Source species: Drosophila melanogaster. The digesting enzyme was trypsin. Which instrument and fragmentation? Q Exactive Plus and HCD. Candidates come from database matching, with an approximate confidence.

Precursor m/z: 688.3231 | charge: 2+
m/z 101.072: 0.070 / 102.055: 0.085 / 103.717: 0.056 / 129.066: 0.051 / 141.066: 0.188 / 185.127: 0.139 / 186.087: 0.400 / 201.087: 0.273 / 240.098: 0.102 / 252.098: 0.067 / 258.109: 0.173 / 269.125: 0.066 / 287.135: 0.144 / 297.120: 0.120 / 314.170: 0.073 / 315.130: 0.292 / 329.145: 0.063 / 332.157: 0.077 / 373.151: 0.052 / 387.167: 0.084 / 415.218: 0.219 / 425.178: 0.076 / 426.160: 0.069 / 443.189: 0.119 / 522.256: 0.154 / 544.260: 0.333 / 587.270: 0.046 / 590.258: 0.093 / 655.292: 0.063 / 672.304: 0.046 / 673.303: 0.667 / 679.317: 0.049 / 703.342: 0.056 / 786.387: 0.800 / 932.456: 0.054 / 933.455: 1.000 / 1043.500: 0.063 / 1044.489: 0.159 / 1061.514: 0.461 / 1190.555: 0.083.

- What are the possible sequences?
  GGAEQFLEETER[Label:13C(6)15N(4)] (confident)

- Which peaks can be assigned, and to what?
  y1 +R[Label:13C(6)15N(4)] 185.127
y2 +E 314.170
y3 +T 415.218
y4 +E 544.260
y5 +E 673.303
y6 +L 786.387
y7 +F 933.455
y8 +Q 1061.514
y9 +E 1190.555
b3 +GGA 186.087
b4 +E 315.130
b5 +Q 443.189
b6 +F 590.258
b7 +L 703.342
y5-H2O 655.292
y8-H2O 1043.500
y8-NH3 1044.489
y8-H2O++ 522.256
y9-NH3++ 587.270
b4-H2O 297.120
b5-H2O 425.178
b5-NH3 426.160
a4 287.135
parent-H2O++ 679.317
internal-GA 129.066
internal-AE 201.087
internal-EQ-H2O 240.098
internal-EQ 258.109
internal-AEQ 329.145
Q immonium 101.072
E immonium 102.055

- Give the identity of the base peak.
  mz=933.455; ion=y7; description=the last 7 residues (FLEETER), charge 1+

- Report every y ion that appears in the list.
  y1, y2, y3, y4, y5, y6, y7, y8 and y9.

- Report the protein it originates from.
  T-complex protein 1 subunit eta (CCT7, Q9VHL2), residues 375 to 386.